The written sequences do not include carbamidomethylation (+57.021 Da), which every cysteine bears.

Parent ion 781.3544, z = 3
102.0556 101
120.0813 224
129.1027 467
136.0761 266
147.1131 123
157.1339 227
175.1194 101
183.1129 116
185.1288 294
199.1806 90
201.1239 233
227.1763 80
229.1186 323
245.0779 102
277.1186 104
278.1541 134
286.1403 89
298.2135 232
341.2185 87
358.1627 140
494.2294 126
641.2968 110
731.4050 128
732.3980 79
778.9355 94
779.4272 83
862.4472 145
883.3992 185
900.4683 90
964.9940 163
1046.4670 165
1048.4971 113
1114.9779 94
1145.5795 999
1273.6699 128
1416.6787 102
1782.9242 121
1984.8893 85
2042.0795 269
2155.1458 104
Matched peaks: y_1 +K (147.1131), y_2 +M (278.1541), y_4 +SE (494.2294), y_5 +F (641.2968), y_7 +NQ (883.3992), y_8 +Y (1046.4670), y_11 +KEL (1416.6787), y_15 (1984.8893), b_2 +LD (229.1186), b_3 +E (358.1627), y_1-H2O (129.1027), a_2 (201.1239), imm E (102.0556), imm F (120.0813), imm Y (136.0761)
Best candidate: LDEFEEYKELYNQFSEMK
Match confidence: 99%
Mods: none; Calculated mass: 2341.0460 Da; Precursor mass error: -2.0 ppm; Bonds covered: 9 of 17; Taxon: Trypanosoma brucei; Residues whose order the peaks leave open: L1-D2, F4-Y7, K8-L10, N12-Q13, S15-E16

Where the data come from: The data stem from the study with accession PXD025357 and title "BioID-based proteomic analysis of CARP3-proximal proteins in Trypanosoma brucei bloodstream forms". The sample comes from Trypanosoma brucei. Sample conditions: material: cells; time: bloodstream form. Cleavage enzyme: trypsin. Instrument used: Q Exactive. Charge deconvolution was applied to those fragments whose charge was readable.